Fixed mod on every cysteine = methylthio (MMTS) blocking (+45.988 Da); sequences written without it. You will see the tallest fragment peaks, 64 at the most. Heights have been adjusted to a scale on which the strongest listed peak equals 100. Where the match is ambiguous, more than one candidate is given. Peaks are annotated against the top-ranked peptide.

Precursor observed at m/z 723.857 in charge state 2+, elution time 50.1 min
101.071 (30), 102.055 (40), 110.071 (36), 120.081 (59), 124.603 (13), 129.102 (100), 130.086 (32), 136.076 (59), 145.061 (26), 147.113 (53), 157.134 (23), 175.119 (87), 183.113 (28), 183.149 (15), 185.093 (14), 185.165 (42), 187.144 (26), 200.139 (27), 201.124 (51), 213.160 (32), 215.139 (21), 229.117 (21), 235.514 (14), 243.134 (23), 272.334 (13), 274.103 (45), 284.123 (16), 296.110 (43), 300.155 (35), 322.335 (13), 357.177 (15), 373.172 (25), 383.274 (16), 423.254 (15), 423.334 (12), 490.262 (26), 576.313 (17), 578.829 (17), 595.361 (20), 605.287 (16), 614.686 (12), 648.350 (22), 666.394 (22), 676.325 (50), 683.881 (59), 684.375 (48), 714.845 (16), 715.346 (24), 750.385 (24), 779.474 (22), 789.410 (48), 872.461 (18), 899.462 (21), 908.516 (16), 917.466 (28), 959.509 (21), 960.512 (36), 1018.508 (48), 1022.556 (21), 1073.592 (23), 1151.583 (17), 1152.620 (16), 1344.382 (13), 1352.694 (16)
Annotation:
- y(1), 147.11
- y(2), 296.11
- b(3), 383.27
- b(5), 595.36
- b(6), 666.39
- b(7), 779.47
- b(8), 908.52
- b(9), 1022.56
- b(10), 1151.58
- b(10)++, 576.31
- y(1)-H2O, 129.10
- y(1)-NH3, 130.09
- parent-H2O++, 714.85
- parent-NH3++, 715.35
- immonium E, 102.06
First choice: RLLPDALENECK
How sure: very strong
Calculated monoisotopic mass: 1445.7007 Da
Backbone bonds with an ion: 8 of 11
Organism: Diaphorina citri
Measured neutral mass: 1445.699 Da
Stretches of unproven order: R1-L3, P4-D5

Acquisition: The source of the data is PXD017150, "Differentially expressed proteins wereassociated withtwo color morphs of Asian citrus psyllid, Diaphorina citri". Sampled organism(s): Diaphorina citri. Whole psyllids cryoground, TCA/acetone precipitation, urea/TEAB resuspension, DTT reduction, MMTS alkylation, trypsin digestion, MCX SPE cleanup; LC-MS/MS on a Q Exactive. Digestion of the proteins employed trypsin. Instrument: Q Exactive.